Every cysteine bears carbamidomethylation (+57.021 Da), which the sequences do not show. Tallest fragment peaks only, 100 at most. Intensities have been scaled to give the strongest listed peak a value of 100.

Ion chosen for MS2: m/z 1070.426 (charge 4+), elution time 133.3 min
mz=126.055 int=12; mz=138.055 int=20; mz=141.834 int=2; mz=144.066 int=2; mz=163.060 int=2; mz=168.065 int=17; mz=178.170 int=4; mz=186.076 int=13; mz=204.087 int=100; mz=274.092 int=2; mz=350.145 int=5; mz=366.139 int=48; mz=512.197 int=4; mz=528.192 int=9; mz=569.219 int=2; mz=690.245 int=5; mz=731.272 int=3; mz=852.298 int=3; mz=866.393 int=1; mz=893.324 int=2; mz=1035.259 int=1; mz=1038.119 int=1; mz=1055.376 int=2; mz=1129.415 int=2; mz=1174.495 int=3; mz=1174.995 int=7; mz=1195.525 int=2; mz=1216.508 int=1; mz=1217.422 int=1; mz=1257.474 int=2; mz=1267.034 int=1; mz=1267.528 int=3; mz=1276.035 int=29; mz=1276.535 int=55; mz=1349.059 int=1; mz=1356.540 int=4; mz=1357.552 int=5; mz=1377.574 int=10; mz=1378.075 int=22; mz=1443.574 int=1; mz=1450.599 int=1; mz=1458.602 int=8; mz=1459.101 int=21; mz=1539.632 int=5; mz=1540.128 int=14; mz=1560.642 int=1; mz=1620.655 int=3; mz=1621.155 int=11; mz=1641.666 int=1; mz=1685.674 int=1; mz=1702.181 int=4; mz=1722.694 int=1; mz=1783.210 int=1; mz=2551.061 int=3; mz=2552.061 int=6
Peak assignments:
ion	m/z
HexNAc oxonium	204.087
Y1 2+ M+1	1276.535
HexHexNAc oxonium	366.139
Y1 2+	1276.035
Y2 2+ M+1	1378.075
Y3 2+ M+1	1459.101
HexNAc fragment oxonium	138.055
HexNAc-2H2O oxonium	168.065
Y4 2+ M+1	1540.128
HexNAc-H2O oxonium	186.076
Y5 2+ M+1	1621.155
Y2 2+	1377.574
Hex2HexNAc oxonium	528.192
Y3 2+	1458.602
Y0 2+ M+1	1174.995
Y1 M+1	2552.061
Y4 2+	1539.632
b(11) M+1	1357.552
HexHexNAcFuc oxonium	512.197
b(11)	1356.540
Y0 2+	1174.495
Y5 2+	1620.655
Y1	2551.061
HexNAc fragment oxonium	144.066
b(10)	1257.474
b(9)	1129.415
b(15)	1685.674
Y2+Fuc 2+	1450.599
b(12)	1443.574
Y1+Fuc 2+	1349.059
Possible peptides: {"DEGDYFCELQVSGANPMSSN[Glycan:HexNAc4Hex6Fuc1]K": "90%"}
Modified residues: an N-glycan of composition HexNAc4Hex6Fuc1 on N20; Monoisotopic mass: 4277.6656 Da; Backbone bonds with an ion: 5 of 20; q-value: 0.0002; Protein match: Thy-1 membrane glycoprotein (Thy1, P01831); Species: Mus musculus; Observed mass: 4277.675 Da; Order taken from the database: D1-L9, G13-N15, P16-K21

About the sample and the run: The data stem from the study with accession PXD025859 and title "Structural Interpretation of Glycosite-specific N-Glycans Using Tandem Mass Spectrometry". Digest: trypsin. Acquisition: HCD on Orbitrap Fusion Lumos.